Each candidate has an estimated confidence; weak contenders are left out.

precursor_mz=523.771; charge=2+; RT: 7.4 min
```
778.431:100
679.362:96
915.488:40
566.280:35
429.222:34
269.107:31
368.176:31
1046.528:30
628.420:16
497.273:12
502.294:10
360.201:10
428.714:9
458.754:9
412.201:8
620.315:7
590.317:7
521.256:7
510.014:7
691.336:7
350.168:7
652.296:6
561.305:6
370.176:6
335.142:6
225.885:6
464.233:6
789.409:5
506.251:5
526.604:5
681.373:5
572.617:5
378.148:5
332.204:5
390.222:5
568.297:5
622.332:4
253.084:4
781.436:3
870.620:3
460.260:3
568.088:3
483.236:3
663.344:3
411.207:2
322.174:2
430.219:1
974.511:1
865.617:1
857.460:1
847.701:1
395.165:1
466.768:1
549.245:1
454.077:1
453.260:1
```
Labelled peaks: no ion series assigned
Best match: no peptide assigned

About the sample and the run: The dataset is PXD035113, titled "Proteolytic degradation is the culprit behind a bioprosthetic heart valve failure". The biological material was derived from Homo sapiens. Cleaved with trypsin. Instrument = maXis.